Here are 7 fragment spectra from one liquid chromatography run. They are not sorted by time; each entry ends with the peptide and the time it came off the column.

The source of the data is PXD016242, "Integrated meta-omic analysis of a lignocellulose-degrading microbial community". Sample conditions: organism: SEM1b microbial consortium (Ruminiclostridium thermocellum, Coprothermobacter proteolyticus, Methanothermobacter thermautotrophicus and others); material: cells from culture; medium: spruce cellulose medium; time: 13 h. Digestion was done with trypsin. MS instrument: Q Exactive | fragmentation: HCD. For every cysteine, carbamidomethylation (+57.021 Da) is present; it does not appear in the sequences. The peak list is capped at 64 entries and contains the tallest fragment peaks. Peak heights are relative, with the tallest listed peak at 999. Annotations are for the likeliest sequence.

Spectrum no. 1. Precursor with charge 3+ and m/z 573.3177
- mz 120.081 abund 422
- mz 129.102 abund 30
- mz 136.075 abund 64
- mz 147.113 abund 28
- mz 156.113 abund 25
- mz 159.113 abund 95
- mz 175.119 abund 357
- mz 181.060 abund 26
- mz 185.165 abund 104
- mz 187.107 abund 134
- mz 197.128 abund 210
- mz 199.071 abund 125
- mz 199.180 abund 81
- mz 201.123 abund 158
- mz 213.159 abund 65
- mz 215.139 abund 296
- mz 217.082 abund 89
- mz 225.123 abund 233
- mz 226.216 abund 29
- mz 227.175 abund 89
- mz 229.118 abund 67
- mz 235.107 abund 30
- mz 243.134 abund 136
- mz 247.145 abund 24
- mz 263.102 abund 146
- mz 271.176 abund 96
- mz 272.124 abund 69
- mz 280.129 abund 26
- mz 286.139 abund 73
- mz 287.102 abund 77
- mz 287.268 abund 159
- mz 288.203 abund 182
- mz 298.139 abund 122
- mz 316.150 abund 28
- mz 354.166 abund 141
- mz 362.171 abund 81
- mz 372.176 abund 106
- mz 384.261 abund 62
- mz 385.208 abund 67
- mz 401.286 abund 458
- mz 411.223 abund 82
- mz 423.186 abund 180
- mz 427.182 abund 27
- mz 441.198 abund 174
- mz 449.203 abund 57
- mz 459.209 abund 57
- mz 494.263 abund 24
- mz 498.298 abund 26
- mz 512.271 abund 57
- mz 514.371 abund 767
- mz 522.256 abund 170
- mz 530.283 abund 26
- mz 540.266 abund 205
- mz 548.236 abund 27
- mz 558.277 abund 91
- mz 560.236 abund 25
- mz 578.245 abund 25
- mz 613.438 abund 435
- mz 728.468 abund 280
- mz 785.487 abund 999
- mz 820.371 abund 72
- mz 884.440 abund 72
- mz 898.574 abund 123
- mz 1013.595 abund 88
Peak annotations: 175.119: y1; 288.203: y2; 401.286: y3; 514.371: y4; 613.438: y5; 728.468: y6; 785.487: y7; 898.574: y8; 1013.595: y9; 243.134: b2; 372.176: b3; 459.209: b4; 558.277: b5; 820.371: b7; 271.176: y2-NH3; 384.261: y3-NH3; 498.298: y9-H2O^2; 225.123: b2-H2O; 354.166: b3-H2O; 441.198: b4-H2O; 540.266: b5-H2O; 215.139: a2; 530.283: a5; 159.113: internal SV-CO; 185.165: internal VL-CO; 187.107: internal SV; 199.071: internal ES-H2O; 199.180: internal LL-CO; 201.123: internal DI-CO; 213.159: internal VL; 217.082: internal ES; 227.175: internal LL; 229.118: internal DI; 235.107: internal FD-CO; 247.145: internal VF; 263.102: internal FD; 272.124: internal GDV; 286.139: internal DIG; 298.139: internal ESV-H2O; 316.150: internal ESV; 362.171: internal VFD; 385.208: internal IGDV; 449.203: internal SVFD; 120.081: F immonium
Assignment: ELESVFDIGDVLLLR, 99%
Recorded at 69.0 min

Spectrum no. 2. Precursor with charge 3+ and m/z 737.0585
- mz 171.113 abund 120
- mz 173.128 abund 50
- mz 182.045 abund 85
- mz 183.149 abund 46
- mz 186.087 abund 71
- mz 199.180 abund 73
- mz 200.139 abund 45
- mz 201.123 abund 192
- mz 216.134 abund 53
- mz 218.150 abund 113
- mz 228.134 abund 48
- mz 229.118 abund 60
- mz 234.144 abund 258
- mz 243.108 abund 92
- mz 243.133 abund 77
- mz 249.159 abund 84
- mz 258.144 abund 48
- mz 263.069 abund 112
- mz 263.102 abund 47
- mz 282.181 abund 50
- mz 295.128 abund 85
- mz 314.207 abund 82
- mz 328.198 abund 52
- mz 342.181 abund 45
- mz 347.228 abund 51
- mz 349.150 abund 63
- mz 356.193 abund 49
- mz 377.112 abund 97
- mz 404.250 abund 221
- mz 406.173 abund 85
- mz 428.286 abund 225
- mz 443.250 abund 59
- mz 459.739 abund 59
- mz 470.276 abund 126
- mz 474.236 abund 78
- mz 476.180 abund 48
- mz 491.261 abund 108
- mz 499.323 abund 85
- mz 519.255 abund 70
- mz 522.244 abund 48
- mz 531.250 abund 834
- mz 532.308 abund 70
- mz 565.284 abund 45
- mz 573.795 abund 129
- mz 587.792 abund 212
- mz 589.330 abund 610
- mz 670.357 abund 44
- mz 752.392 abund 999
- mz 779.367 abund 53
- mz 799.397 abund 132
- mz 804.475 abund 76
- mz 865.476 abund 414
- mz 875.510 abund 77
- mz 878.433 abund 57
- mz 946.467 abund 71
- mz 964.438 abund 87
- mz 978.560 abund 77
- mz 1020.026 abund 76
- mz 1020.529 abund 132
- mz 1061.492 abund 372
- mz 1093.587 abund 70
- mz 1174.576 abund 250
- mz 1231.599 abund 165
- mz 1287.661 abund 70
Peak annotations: 234.144: y2; 347.228: y3; 404.250: y4; 532.308: y5; 589.330: y6; 752.392: y7; 865.476: y8; 978.560: y9; 1093.587: y10; 1020.026: y18^2; 171.113: b2; 1231.599: b11; 216.134: y2-H2O; 258.144: y5-NH3^2; 243.108: internal GQG; 342.181: internal PPF; 349.150: internal YGQ; 356.193: internal GQGI; 406.173: internal YGQG; 470.276: internal PPFK; 670.357: internal PPFKEA; 1020.529: y18^2 M+1
Assignment: VAPPFKEAEFDIIYGQGISK, 99%
Recorded at 36.7 min

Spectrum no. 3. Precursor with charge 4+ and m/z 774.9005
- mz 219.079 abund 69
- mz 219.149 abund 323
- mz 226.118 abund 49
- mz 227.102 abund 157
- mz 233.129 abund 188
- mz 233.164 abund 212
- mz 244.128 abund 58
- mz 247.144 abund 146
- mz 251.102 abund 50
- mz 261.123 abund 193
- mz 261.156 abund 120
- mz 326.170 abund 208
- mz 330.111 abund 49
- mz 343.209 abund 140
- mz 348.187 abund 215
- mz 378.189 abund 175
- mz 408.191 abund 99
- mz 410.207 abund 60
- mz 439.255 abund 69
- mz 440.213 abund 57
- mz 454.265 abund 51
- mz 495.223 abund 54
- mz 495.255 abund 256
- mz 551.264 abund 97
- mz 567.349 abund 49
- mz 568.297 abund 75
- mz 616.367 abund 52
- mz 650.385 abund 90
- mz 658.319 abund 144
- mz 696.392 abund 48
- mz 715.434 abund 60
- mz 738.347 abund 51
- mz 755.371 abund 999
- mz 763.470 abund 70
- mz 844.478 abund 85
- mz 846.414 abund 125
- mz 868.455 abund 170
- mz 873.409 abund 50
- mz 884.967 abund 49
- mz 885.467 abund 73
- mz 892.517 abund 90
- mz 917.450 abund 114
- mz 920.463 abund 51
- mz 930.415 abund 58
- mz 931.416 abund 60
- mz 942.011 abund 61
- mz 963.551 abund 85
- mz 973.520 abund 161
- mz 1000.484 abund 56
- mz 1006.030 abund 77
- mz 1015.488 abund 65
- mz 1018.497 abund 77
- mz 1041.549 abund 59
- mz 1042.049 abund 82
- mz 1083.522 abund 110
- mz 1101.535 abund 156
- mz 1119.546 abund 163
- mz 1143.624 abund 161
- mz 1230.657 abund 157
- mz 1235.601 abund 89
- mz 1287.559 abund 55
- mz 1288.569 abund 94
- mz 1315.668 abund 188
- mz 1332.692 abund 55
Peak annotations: 261.156: y2; 348.187: y3; 495.255: y4; 658.319: y5; 755.371: y6; 378.189: y6^2; 868.455: y7; 1015.488: y8; 247.144: b2; 410.207: b3; 846.414: b7; 917.450: b8; 1018.497: b9; 1119.546: b10; 1315.668: b12; 884.967: b16^2; 1006.030: b18^2; 1041.549: b19^2; 244.128: y2-NH3; 738.347: y6-NH3; 1000.484: b9-H2O; 1101.535: b10-H2O; 219.149: a2; 219.079: internal AM(ox); 227.102: internal PE; 233.129: internal PY-CO; 261.123: internal PY; 326.170: internal PEV; 408.191: internal PYF; 439.255: internal PEVL; 454.265: internal VKPE; 495.223: internal PYFS; 568.297: internal PEVLE; 650.385: internal PVKPEV; 885.467: b16^2 M+1; 1042.049: b19^2 M+1
Assignment: FVYLDHAATTPVKPEVLEAM(ox)LPYFSNK, 99%
Recorded at 39.8 min

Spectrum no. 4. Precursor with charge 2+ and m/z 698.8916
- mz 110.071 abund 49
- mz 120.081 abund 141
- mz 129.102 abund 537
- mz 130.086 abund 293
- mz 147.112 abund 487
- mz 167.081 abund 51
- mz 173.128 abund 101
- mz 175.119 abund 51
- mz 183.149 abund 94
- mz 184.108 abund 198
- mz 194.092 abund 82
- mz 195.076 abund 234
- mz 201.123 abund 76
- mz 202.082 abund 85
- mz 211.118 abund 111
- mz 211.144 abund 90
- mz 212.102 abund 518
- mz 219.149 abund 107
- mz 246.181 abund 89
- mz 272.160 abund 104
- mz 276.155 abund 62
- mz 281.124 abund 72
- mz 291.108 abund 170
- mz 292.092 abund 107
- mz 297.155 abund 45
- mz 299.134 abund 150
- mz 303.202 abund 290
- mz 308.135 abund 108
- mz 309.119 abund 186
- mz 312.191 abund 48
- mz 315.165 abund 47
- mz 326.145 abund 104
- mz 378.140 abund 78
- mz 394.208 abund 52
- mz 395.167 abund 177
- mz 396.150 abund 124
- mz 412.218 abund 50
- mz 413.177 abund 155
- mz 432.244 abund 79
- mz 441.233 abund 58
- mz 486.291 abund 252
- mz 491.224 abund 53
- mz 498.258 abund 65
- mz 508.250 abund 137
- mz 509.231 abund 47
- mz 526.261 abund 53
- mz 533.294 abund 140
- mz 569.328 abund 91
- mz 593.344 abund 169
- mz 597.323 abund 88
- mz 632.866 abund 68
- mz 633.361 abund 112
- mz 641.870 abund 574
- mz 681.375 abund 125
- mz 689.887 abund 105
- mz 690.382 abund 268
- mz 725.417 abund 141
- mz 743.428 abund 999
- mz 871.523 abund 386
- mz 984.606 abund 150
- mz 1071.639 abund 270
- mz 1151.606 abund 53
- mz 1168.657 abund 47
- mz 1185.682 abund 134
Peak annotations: 147.112: y1; 246.181: y2; 303.202: y3; 432.244: y4; 533.294: y5; 743.428: y7; 871.523: y8; 984.606: y9; 1071.639: y10; 1185.682: y11; 593.344: y11^2; 641.870: y12^2; 212.102: b2; 326.145: b3; 413.177: b4; 526.261: b5; 1151.606: b11; 129.102: y1-H2O; 130.086: y1-NH3; 725.417: y7-H2O; 1168.657: y11-NH3; 632.866: y12-H2O^2; 633.361: y12-NH3^2; 194.092: b2-H2O; 195.076: b2-NH3; 308.135: b3-H2O; 309.119: b3-NH3; 395.167: b4-H2O; 396.150: b4-NH3; 508.250: b5-H2O; 509.231: b5-NH3; 184.108: a2; 689.887: precursor-H2O^2; 690.382: precursor-NH3^2; 173.128: internal SI-CO; 183.149: internal PL-CO; 201.123: internal SI; 202.082: internal NS; 211.144: internal PL; 281.124: internal PNS-H2O; 297.155: internal NSI-H2O; 299.134: internal PNS; 312.191: internal PLT; 315.165: internal NSI; 412.218: internal PNSI; 441.233: internal PLTE; 498.258: internal PLTEG; 597.323: internal PLTEGV
Assignment: NPNSIKPLTEGVK, 99%
Recorded at 13.7 min

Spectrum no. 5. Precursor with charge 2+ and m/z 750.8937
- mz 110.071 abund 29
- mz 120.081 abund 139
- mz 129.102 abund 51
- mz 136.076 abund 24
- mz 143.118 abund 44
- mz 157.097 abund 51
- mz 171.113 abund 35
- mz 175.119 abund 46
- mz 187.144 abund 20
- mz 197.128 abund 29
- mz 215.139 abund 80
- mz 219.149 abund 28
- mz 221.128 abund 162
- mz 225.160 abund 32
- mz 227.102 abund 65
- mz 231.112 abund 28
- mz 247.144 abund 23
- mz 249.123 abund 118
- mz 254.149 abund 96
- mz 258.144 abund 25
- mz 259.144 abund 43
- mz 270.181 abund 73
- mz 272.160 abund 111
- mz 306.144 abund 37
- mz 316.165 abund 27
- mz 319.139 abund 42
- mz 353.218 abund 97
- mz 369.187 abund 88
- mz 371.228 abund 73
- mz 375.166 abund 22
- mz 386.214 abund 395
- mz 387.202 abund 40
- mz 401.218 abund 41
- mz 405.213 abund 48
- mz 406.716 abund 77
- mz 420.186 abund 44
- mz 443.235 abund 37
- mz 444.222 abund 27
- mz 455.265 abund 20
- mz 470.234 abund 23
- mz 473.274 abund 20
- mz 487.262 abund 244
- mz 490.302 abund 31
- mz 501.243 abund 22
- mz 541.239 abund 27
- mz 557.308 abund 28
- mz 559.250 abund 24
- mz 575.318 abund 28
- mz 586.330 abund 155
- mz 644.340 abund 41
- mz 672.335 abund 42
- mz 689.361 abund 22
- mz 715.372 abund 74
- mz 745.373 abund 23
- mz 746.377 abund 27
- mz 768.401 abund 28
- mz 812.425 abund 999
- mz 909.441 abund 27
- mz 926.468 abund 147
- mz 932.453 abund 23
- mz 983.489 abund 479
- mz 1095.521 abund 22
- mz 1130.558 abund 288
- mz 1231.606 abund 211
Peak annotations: 175.119: y1; 386.214: y4; 487.262: y5; 586.330: y6; 715.372: y7; 812.425: y8; 406.716: y8^2; 926.468: y9; 983.489: y10; 1130.558: y11; 1231.606: y12; 157.097: b2; 270.181: b3; 371.228: b4; 575.318: b6; 689.361: b7; 369.187: y4-NH3; 470.234: y5-NH3; 909.441: y9-NH3; 353.218: b4-H2O; 557.308: b6-H2O; 672.335: b7-NH3; 768.401: b8-H2O; 129.102: a2; 143.118: internal GI-CO; 171.113: internal GI; 187.144: internal IT-CO; 197.128: internal IT-H2O; 215.139: internal IT; 221.128: internal TF-CO; 227.102: internal PE; 231.112: internal TF-H2O; 249.123: internal TF; 254.149: internal GIT-H2O; 272.160: internal GIT; 306.144: internal TFG; 319.139: internal FGN; 420.186: internal TFGN; 120.081: F immonium
Assignment: VGITFGNPEVTPGGR, 99%
Recorded at 25.4 min

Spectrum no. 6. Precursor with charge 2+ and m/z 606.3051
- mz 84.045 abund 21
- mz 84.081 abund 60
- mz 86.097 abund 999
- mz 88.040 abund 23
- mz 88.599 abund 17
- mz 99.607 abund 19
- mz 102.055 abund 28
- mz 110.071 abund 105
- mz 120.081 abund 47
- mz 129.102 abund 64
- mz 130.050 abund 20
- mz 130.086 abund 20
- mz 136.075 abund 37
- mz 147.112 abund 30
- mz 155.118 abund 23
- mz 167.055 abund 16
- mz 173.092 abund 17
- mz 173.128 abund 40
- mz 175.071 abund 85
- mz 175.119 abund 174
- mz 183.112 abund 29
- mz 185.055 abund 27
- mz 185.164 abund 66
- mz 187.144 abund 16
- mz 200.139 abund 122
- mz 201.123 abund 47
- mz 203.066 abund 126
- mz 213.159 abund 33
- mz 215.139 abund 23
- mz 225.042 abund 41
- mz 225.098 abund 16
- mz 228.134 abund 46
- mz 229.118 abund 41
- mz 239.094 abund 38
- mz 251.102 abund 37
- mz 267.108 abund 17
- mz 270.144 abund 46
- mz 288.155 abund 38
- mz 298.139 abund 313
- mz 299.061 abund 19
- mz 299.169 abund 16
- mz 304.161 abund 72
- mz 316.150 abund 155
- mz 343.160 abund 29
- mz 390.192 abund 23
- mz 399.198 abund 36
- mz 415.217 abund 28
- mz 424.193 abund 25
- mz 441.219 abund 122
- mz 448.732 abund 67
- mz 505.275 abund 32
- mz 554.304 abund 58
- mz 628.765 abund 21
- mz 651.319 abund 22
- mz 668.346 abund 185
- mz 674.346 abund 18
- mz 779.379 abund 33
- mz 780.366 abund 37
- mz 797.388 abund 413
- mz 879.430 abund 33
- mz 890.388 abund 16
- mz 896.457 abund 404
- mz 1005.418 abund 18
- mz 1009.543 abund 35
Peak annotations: 175.119: y1; 304.161: y2; 441.219: y3; 554.304: y4; 668.346: y5; 797.388: y6; 399.198: y6^2; 896.457: y7; 448.732: y7^2; 1009.543: y8; 505.275: y8^2; 203.066: b2; 316.150: b3; 415.217: b4; 424.193: y3-NH3; 651.319: y5-NH3; 779.379: y6-H2O; 780.366: y6-NH3; 390.192: y6-H2O^2; 879.430: y7-NH3; 185.055: b2-H2O; 298.139: b3-H2O; 88.040: a1; 175.071: a2; 288.155: a3; 173.128: internal SI-CO; 183.112: internal SI-H2O; 185.164: internal IV-CO; 200.139: internal NI-CO; 201.123: internal SI; 213.159: internal IV; 228.134: internal NI; 229.118: internal VE; 267.108: internal HE; 343.160: internal VEN; 84.045: E-H2O immonium; 86.097: L/I immonium; 102.055: E immonium; 110.071: H immonium
Assignment: DSIVENIHER, 99%
Recorded at 13.3 min

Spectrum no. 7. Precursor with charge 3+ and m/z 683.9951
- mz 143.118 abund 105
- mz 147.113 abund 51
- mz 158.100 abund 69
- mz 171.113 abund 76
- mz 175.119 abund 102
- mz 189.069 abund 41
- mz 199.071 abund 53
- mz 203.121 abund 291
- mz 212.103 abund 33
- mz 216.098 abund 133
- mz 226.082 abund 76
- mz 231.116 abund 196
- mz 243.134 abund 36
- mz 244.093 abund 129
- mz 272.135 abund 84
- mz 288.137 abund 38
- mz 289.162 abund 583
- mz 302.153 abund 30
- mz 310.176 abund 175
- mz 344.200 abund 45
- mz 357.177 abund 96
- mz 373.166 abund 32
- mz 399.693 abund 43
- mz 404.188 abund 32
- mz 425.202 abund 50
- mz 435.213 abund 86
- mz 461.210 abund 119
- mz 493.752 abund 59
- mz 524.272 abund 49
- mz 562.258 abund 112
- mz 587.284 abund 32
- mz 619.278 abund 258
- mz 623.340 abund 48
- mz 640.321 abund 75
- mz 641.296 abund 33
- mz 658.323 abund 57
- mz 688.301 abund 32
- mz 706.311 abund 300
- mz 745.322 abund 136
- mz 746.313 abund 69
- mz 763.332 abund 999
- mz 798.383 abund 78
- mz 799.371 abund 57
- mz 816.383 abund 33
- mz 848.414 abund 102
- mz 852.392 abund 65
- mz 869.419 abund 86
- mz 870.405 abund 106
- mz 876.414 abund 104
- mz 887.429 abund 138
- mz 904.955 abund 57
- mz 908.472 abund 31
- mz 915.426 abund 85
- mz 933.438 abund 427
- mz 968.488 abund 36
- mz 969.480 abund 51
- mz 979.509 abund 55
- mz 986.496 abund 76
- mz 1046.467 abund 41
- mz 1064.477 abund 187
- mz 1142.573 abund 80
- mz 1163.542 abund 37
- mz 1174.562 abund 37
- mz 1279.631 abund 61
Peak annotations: 175.119: y1; 289.162: y2; 404.188: y3; 461.210: y4; 562.258: y5; 619.278: y6; 706.311: y7; 763.332: y8; 876.414: y9; 933.438: y10; 1064.477: y11; 1163.542: y12; 231.116: b2; 344.200: b3; 587.284: b5; 658.323: b6; 887.429: b9; 986.496: b10; 1174.562: b12; 272.135: y2-NH3; 688.301: y7-H2O; 745.322: y8-H2O; 746.313: y8-NH3; 373.166: y8-H2O^2; 915.426: y10-H2O; 1046.467: y11-H2O; 641.296: b6-NH3; 798.383: b8-H2O; 799.371: b8-NH3; 869.419: b9-H2O; 870.405: b9-NH3; 968.488: b10-H2O; 203.121: a2; 143.118: internal AV-CO; 171.113: internal AV; 189.069: internal MG; 216.098: internal GTG; 226.082: internal EN-H2O; 243.134: internal LE; 244.093: internal EN; 288.137: internal VMG; 302.153: internal AVM; 357.177: internal LEN
Assignment: MVLENAGTAVMGIGSGTGDNR, 99%
Recorded at 31.7 min